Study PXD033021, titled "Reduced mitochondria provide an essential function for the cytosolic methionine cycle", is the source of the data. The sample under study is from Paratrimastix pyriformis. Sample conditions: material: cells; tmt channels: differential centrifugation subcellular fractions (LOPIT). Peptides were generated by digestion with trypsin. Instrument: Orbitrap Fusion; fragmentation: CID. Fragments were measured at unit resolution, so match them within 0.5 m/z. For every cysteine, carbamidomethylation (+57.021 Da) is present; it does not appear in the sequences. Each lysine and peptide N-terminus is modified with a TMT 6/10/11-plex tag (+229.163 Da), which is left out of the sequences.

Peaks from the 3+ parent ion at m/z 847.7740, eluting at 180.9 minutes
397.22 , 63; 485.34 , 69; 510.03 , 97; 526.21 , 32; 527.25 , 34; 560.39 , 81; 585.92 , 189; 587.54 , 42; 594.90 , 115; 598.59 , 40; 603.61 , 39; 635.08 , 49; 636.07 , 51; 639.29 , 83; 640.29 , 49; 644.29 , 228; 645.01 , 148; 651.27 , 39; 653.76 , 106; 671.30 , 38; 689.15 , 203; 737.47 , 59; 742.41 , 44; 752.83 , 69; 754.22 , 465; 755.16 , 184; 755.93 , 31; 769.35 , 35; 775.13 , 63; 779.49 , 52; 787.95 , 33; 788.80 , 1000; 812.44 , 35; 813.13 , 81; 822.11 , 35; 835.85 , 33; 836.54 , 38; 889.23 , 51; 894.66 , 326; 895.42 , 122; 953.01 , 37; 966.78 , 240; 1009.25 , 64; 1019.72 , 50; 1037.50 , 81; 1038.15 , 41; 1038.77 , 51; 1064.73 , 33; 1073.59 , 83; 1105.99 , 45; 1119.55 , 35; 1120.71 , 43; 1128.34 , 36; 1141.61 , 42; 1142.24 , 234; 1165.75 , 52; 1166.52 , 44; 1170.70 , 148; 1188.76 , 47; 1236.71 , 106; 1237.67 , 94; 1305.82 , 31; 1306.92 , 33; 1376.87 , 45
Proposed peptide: GVVADAFETSVAQALVDLEHGPS
P(correct): 99%
Modified residues: only the fixed ones
Calculated monoisotopic mass: 2540.2961 Da
Mass error: +1.6 ppm
Intensity explained: 60%
Bonds covered: 15 of 22
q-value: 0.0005
Precursor neutral mass: 2540.300 Da
Peptide ends: one end was not made by the enzyme
Order taken from the database: A4-D5, F7-E8, S10-V11, L15-V16, G21-S23
Interpreted peaks: 788.80 b14^2+, 754.22 y7, 894.66 b16^2+, 966.78 y9, 644.29 b11-H2O^2+, 689.15 b12^2+, 755.16 y7 isotope, 1236.71 y12, 653.76 b11^2+, 510.03 b8^2+, 1237.67 y12 isotope, 639.29 y6, 1037.50 y10, 560.39 b9^2+, 485.34 b3, 397.22 y4, 1165.75 y11, 1376.87 b12, 742.41 b6, 1141.61 b20^2+, 671.30 b5, 1128.34 y22^2+, 1119.55 b9, 526.21 y5, 1305.82 b11